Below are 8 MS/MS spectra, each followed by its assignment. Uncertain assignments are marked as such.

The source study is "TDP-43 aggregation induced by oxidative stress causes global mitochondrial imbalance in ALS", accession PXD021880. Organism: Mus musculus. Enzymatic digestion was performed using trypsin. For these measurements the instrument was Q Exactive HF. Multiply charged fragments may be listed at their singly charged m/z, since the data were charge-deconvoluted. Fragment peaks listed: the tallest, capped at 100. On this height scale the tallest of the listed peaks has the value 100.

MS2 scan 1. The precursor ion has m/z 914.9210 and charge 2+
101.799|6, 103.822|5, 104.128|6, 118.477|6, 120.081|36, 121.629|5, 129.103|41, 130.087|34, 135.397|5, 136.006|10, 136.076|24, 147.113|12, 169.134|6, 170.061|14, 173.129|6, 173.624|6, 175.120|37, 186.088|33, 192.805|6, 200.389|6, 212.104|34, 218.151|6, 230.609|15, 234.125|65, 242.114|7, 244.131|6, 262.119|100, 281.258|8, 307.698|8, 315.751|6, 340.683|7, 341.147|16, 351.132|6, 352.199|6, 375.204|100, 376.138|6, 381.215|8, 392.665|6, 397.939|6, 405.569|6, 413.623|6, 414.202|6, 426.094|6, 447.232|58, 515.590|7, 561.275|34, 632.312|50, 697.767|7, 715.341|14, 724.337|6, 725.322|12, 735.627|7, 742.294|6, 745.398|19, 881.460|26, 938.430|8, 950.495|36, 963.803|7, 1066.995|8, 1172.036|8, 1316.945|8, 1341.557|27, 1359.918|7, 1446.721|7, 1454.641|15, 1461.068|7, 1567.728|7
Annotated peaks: [(175.12, "y1 +R"), (447.23, "y4 +SGQ"), (561.28, "y5 +N"), (724.34, "y6 +Y"), (938.43, "y8 +N[+0.9840]V"), (1341.56, "y11 +DQC[+57.0215]"), (1454.64, "y12 +L"), (1567.73, "y13 +I"), (262.12, "b2 +NF"), (375.20, "b3 +I"), (234.13, "a2"), (186.09, "int(GQ)"), (120.08, "immonium F"), (136.08, "immonium Y")]
Leading candidate: NFILDQC[+57.0215]N[+0.9840]VYNSGQR
How sure: 80%
Alternatives: NFILDQC[+57.0215]NVYN[+0.9840]SGQR 10%; NFILDQ[+0.9840]C[+57.0215]NVYNSGQR 5%
These differ only in where the modification sits.
Species: Mus musculus

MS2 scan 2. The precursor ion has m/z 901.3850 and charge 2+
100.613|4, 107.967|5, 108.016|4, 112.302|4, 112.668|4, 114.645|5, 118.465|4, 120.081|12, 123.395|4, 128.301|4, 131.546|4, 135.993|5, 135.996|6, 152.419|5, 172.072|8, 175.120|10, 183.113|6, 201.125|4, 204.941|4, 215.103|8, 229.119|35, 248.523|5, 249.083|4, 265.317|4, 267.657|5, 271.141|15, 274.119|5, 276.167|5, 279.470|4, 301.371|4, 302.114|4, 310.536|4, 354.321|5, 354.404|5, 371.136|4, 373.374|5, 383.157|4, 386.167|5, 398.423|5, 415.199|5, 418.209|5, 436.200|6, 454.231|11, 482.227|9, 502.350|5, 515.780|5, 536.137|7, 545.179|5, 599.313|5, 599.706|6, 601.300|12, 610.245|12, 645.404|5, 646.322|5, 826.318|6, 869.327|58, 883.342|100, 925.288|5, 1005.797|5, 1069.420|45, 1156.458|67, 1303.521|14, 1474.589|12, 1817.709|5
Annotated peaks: [(175.12, "y1 +R"), (276.17, "y2 +T"), (436.20, "y3 +C[+57.0215]"), (610.25, "y4 +C[+71.0371]"), (826.32, "y6 +SE"), (883.34, "y7 +G"), (1069.42, "y8 +W"), (1156.46, "y9 +S"), (1303.52, "y10 +F"), (1474.59, "y12 +GN"), (229.12, "b2 +LD"), (646.32, "b6"), (482.23, "b5-NH3"), (201.13, "a2"), (172.07, "int(GN)"), (215.10, "int(DV)"), (271.14, "int(VGN)"), (274.12, "int(SW)"), (386.17, "int(DVGN)"), (418.21, "int(VGNF)"), (120.08, "immonium F")]
Leading candidate: LDVGNFSWGSEC[+71.0371]C[+57.0215]TR
How sure: 90%
Species: Mus musculus
Order not fixed by the main ion series: L1-D2, G4-N5, S10-E11

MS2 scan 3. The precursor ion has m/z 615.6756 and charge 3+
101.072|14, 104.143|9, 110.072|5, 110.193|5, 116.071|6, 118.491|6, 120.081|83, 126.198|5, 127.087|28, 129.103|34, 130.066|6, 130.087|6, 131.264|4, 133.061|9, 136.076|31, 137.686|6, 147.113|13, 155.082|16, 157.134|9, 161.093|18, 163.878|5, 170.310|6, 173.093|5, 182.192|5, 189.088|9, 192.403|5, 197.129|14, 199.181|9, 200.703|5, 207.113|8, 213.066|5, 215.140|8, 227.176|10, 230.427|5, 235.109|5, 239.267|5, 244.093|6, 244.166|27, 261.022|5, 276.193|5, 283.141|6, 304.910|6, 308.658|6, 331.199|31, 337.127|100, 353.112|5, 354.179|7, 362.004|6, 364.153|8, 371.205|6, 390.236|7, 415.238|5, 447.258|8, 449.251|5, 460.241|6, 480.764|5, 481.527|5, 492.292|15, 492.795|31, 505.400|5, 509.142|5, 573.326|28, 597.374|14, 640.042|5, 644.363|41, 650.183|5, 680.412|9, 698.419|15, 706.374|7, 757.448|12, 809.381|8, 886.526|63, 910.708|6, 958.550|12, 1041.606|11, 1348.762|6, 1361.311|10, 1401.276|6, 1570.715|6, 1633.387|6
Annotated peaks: [(147.11, "y1 +K"), (244.17, "y2 +P"), (331.20, "y3 +S"), (460.24, "y4 +E"), (573.33, "y5 +L"), (644.36, "y6 +A"), (757.45, "y7 +L"), (371.21, "b4"), (597.37, "b6 +IL"), (698.42, "b7 +T"), (480.76, "b9++ +FD"), (129.10, "y1-H2O"), (130.09, "y1-NH3"), (354.18, "b4-NH3"), (680.41, "b7-H2O"), (101.07, "a2"), (364.15, "int(TFD)"), (120.08, "immonium F")]
Leading candidate: AGGK[+57.0215]ILTFDQLALESPK
How sure: 40%
Alternatives: [+57.0215]-AGGKILTFDQLALESPK 30%
These differ only in where the modification sits.

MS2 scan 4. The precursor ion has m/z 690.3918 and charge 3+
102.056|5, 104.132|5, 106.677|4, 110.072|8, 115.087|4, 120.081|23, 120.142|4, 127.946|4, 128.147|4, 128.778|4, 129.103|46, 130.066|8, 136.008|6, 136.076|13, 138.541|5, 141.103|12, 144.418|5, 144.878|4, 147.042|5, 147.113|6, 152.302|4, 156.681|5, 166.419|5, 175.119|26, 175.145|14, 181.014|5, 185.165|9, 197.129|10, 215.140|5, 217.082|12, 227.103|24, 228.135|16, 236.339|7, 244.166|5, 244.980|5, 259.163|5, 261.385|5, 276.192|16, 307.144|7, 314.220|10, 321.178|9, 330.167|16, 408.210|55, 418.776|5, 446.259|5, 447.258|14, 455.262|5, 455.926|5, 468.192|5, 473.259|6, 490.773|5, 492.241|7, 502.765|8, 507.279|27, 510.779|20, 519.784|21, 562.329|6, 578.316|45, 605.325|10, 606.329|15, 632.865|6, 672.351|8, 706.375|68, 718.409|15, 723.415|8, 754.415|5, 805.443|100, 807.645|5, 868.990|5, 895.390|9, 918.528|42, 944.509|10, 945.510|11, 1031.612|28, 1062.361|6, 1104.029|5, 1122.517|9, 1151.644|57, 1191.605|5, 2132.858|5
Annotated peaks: [(147.11, "y1 +K"), (321.18, "y3 +SS"), (408.21, "y4 +S"), (507.28, "y5 +V"), (578.32, "y6 +A"), (706.38, "y7 +Q"), (805.44, "y8 +V"), (918.53, "y9 +I"), (1031.61, "y10 +L"), (314.22, "b2 +KK[+57.0215]"), (723.42, "b7"), (455.26, "b9++ +VS"), (519.78, "b10++ +E"), (1151.64, "b11 +L"), (632.87, "b12++ +I"), (129.10, "y1-H2O"), (446.26, "b9-H2O++"), (510.78, "b10-H2O++"), (217.08, "int(SE)"), (228.14, "int(VQ)"), (330.17, "int(SEL)"), (102.06, "immonium E")]
Leading candidate: KK[+57.0215]PAGPSVSELIVQAVSSSK
How sure: 70%

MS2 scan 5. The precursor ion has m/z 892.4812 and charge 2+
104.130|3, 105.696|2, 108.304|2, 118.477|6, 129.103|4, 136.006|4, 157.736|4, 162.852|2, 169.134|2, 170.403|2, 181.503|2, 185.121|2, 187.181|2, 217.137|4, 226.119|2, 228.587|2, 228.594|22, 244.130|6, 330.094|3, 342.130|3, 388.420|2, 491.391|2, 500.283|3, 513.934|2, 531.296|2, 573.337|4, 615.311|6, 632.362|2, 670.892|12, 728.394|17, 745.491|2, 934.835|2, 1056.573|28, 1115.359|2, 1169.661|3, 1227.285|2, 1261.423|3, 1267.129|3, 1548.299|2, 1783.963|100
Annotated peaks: [(573.34, "y5"), (1056.57, "y10"), (1169.66, "y11 +I"), (500.28, "b4"), (615.31, "b5 +D"), (728.39, "b6 +I"), (1783.96, "parent")]
Leading candidate: KGEK[+57.0215]DIPGLTDTTVPR
How sure: 20%
Alternatives: KGE[+57.0215]KDIPGLTDTTVPR 15%
These differ only in where the modification sits.

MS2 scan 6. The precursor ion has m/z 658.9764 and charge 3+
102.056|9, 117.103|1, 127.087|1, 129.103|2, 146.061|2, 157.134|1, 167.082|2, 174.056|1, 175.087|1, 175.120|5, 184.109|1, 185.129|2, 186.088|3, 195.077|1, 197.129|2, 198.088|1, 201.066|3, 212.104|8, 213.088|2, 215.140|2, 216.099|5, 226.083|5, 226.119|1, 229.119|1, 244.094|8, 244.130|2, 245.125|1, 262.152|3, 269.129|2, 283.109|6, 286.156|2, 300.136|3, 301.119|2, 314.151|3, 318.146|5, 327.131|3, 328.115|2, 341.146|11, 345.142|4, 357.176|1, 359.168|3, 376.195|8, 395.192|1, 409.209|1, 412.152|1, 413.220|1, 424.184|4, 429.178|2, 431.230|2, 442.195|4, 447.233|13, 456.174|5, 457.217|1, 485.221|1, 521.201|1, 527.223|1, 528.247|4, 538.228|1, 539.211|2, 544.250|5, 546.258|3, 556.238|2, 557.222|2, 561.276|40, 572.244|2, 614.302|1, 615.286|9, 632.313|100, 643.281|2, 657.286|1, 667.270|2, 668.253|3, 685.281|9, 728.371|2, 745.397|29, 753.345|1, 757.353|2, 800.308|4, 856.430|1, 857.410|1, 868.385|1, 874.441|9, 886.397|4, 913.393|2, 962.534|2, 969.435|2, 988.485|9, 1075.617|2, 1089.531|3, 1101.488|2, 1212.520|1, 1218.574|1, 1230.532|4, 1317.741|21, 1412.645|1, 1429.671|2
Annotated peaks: [(175.12, "y1 +R"), (262.15, "y2 +S"), (376.20, "y3 +N"), (447.23, "y4 +A"), (561.28, "y5 +N"), (632.31, "y6 +A"), (745.40, "y7 +I"), (874.44, "y8 +E"), (988.49, "y9 +N"), (1089.53, "y10 +T"), (1218.57, "y11 +E"), (1429.67, "y13 +PN"), (318.15, "b2 +VW[+31.9898]"), (431.23, "b3 +L"), (546.26, "b4 +D"), (757.35, "b6 +PN"), (886.40, "b7 +E"), (1101.49, "b9 +TN"), (1230.53, "b10 +E"), (245.13, "y2-NH3"), (359.17, "y3-NH3"), (544.25, "y5-NH3"), (614.30, "y6-H2O"), (615.29, "y6-NH3"), (728.37, "y7-NH3"), (856.43, "y8-H2O"), (857.41, "y8-NH3"), (1412.65, "y13-NH3"), (300.14, "b2-H2O"), (413.22, "b3-H2O"), (528.25, "b4-H2O"), (868.39, "b7-H2O"), (969.44, "b8-H2O"), (1212.52, "b10-H2O"), (157.13, "int(IA-CO)"), (184.11, "int(PN-CO)"), (185.13, "int(IA)"), (186.09, "int(AN)"), (198.09, "int(TN-H2O)"), (212.10, "int(PN)"), (213.09, "int(DP)"), (216.10, "int(TN)"), (226.08, "int(NE-H2O)"), (229.12, "int(LD)"), (244.09, "int(NE)"), (327.13, "int(DPN)"), (341.15, "int(PNE)"), (345.14, "int(NET)"), (357.18, "int(NEI)"), (442.20, "int(PNET)"), (456.17, "int(DPNE)"), (556.24, "int(PNETN)"), (685.28, "int(PNETNE)"), (102.06, "immonium E")]
Leading candidate: VW[+31.9898]LDPNETNEIANANSR
How sure: 90%
Species: Mus musculus
Order not fixed by the main ion series: V1-W2, P5-N6

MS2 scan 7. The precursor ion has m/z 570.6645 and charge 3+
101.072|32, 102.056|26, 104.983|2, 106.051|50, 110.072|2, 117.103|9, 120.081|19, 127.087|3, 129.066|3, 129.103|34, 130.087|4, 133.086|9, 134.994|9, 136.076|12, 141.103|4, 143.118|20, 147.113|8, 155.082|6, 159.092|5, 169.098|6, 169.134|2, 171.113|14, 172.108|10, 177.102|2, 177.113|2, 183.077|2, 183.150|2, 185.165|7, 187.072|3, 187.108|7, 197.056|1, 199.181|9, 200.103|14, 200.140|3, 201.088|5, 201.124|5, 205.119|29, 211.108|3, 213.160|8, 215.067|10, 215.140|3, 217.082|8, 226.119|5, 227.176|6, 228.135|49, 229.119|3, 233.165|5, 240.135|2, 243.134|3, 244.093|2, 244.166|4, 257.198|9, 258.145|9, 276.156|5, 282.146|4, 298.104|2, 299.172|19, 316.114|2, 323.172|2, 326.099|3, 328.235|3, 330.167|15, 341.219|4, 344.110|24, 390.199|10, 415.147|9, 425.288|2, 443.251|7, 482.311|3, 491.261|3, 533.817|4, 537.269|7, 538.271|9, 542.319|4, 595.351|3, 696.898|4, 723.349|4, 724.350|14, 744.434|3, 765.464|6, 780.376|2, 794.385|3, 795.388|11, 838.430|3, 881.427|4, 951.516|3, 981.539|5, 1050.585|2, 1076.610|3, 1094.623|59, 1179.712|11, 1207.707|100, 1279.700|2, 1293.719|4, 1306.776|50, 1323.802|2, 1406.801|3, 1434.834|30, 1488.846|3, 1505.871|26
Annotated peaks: [(106.05, "y1 +S"), (205.12, "y2 +V"), (276.16, "y3 +A"), (257.20, "b2 +KK"), (129.10, "b2++"), (425.29, "b4 +PA"), (482.31, "b5 +G"), (765.46, "b8 +PSV"), (981.54, "b10 +SE"), (1094.62, "b11 +L"), (1207.71, "b12 +I"), (1306.78, "b13 +V"), (1434.83, "b14 +Q"), (1505.87, "b15 +A"), (187.11, "y2-H2O"), (258.15, "y3-H2O"), (1076.61, "b11-H2O"), (595.35, "b12-H2O++"), (1488.85, "b15-NH3"), (744.43, "b15-H2O++"), (1179.71, "a12"), (127.09, "int(GP-CO)"), (129.07, "int(AG)"), (141.10, "int(PA-CO)"), (143.12, "int(AV-CO)"), (155.08, "int(GP)"), (169.10, "int(PA)"), (171.11, "int(AV)"), (172.11, "int(QA-CO)"), (185.17, "int(IV-CO)"), (199.18, "int(LI-CO)"), (200.10, "int(QA)"), (200.14, "int(VQ-CO)"), (213.16, "int(IV)"), (215.14, "int(EL-CO)"), (217.08, "int(SE)"), (226.12, "int(PAG)"), (227.18, "int(LI)"), (228.14, "int(VQ)"), (243.13, "int(EL)"), (299.17, "int(VQA)"), (323.17, "int(PAGP)"), (330.17, "int(SEL)"), (341.22, "int(IVQ)"), (443.25, "int(SELI)"), (101.07, "immonium Q"), (102.06, "immonium E")]
Leading candidate: KKPAGPSVSELIVQAVS
How sure: 99%
Species: Mus musculus
Order not fixed by the main ion series: P3-A4, P6-V8, S9-E10

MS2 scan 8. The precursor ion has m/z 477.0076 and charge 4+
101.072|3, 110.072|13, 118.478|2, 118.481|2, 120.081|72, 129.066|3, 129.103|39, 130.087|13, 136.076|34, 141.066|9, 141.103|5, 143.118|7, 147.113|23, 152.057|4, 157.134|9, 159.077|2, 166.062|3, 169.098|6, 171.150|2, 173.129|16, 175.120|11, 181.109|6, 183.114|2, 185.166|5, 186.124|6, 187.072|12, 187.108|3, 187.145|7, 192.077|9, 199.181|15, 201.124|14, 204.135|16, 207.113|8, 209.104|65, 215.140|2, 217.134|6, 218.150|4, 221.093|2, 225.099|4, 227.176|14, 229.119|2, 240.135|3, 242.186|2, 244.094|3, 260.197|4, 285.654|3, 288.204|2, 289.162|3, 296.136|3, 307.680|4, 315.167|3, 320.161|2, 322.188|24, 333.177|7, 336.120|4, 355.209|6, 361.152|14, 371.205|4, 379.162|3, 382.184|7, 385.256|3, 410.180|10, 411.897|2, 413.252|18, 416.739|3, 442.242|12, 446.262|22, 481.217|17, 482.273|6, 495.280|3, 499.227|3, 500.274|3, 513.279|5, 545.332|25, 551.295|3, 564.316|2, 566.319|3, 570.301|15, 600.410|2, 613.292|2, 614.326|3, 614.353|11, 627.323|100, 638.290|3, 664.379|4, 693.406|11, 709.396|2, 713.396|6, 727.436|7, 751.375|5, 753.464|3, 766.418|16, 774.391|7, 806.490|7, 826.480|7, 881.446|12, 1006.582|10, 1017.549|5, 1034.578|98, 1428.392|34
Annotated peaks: [(147.11, "y1 +K"), (218.15, "y2 +A"), (355.21, "y3 +H"), (442.24, "y4 +S"), (513.28, "y5 +A"), (570.30, "y6 +G"), (285.65, "y6++"), (627.32, "y7 +G"), (774.39, "y8 +F"), (209.10, "b2 +AH"), (322.19, "b3 +L"), (551.30, "b6 +GTA"), (664.38, "b7 +L"), (1034.58, "b10 +K[+57.0215]AN"), (566.32, "b11++ +P"), (129.10, "y1-H2O"), (130.09, "y1-NH3"), (201.12, "y2-NH3"), (416.74, "b8-NH3++"), (1017.55, "b10-NH3"), (181.11, "a2"), (1006.58, "a10"), (101.07, "int(GA-CO)"), (129.07, "int(GA)"), (141.07, "int(GT-H2O)"), (159.08, "int(GT)"), (225.10, "int(SH)"), (296.14, "int(ASH)"), (371.21, "int(K[+57.0215]AN)"), (110.07, "immonium H"), (120.08, "immonium F")]
Leading candidate: AHLGTALK[+57.0215]ANPFGGASHAK
How sure: 70%